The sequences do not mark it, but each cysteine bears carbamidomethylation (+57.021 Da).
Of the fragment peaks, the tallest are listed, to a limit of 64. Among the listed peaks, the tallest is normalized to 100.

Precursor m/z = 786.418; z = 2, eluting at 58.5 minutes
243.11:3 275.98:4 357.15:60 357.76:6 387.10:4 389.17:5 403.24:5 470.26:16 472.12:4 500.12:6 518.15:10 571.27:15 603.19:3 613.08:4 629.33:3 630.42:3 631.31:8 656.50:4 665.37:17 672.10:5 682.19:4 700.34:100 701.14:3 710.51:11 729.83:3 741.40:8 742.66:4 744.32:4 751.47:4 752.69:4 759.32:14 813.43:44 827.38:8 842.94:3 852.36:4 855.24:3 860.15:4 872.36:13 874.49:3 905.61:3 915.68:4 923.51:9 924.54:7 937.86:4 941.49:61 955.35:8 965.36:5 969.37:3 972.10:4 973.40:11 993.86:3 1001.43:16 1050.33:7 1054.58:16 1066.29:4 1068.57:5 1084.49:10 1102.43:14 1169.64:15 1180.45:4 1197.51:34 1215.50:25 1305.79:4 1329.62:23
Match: IECDIQLETIPLK 0.99
Modified residues: only the fixed ones
Elemental formula: C69H118N16O23S
Intensity explained: 77%
Precursor neutral mass: 1570.821 Da
Peaks accounted for: {"357.15": "y3", "470.26": "y4", "571.27": "y5", "700.34": "y6", "813.43": "y7", "941.49": "y8", "1054.58": "y9", "1169.64": "y10", "1329.62": "y11", "665.37": "y11++", "729.83": "y12++", "403.24": "b3", "518.15": "b4", "631.31": "b5", "759.32": "b6", "872.36": "b7", "1001.43": "b8", "1102.43": "b9", "1215.50": "b10", "923.51": "y8-H2O", "500.12": "b4-H2O", "855.24": "b7-NH3", "1084.49": "b9-H2O", "1197.51": "b10-H2O", "603.19": "a5", "973.40": "a8", "701.14": "y6 isotope"}

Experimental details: The study's record names Mus musculus and Rattus norvegicus. Sample conditions: method: Orbitrap Elite, nanoLC-MS/MS, CID top-10, positive; genotype: wild type; treatment: affinity purification with anti-His-tag antibody. The enzyme used for digestion was trypsin. Fragmentation | CID. Fragment masses are of low resolution, good to about 0.5 m/z.